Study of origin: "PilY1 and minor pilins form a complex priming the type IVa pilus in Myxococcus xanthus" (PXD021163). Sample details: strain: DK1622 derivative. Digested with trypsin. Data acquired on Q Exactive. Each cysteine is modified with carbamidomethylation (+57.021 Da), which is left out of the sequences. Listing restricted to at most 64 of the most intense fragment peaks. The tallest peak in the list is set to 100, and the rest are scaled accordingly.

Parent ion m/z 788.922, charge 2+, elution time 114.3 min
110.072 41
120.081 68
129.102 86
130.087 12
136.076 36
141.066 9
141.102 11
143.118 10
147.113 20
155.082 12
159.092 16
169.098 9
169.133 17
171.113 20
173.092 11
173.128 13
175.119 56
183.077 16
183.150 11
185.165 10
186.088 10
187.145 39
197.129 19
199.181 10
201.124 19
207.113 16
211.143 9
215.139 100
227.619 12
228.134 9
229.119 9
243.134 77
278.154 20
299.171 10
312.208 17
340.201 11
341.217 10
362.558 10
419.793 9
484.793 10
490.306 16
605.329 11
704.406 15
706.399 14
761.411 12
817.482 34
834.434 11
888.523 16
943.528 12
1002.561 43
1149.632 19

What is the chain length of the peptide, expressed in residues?
Its length is 14 residues.

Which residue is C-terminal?
Lysine, symbol K.

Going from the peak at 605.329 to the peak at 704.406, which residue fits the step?
The interval measures 99.077 and matches valine (V), residue mass 99.068.

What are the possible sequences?
LEANFNALVDLVMK
Assignment confidence: confident, 99%
Also possible: none

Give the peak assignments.
- imm F, 120.08
- y1-H2O+, 129.10
- y1-NH3+, 130.09
- y1+, 147.11
- int AN, 186.09
- int DL-CO, 201.12
- a2+, 215.14
- int DL, 229.12
- b2+, 243.13
- y2+, 278.15
- int NAL, 299.17
- y4+, 490.31
- y5+, 605.33
- y6+, 704.41
- y7+, 817.48
- y8+, 888.52
- y9+, 1002.56
- y10+, 1149.63